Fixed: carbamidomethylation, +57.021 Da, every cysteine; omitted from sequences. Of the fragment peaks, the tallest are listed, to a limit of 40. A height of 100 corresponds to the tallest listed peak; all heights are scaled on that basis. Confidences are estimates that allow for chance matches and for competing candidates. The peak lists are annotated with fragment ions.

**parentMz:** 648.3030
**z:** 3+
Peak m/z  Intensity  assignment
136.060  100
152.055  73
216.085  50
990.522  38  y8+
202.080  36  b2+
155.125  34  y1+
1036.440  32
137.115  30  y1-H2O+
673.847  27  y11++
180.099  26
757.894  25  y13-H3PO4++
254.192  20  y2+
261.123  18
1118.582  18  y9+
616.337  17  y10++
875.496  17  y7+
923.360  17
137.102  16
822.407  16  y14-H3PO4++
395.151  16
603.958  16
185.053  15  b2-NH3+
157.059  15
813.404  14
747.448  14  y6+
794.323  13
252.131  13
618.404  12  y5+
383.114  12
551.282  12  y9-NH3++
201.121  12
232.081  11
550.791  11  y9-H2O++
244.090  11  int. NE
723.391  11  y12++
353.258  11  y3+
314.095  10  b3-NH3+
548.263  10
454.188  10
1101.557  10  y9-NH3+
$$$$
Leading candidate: SNES[Phospho]VDIQDQEEK[Label:13C(6)15N(2)]VVK[Label:13C(6)15N(2)]
Reliability: 0.99
Calculated mass: 1941.8903 Da | Precursor error: -1.6 ppm | Matched intensity: 45% | Protein match: Telomere-associated protein RIF1 (RIF1, Q5UIP0) | Organism: Homo sapiens | Measured neutral mass: 1941.887 Da | Order not shown by the fragments: S1-N2, E3-S4, E12-K13

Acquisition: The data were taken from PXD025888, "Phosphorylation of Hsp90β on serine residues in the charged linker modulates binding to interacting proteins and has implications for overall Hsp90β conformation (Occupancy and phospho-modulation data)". Sample from Homo sapiens. Note that the instrument was Orbitrap Fusion.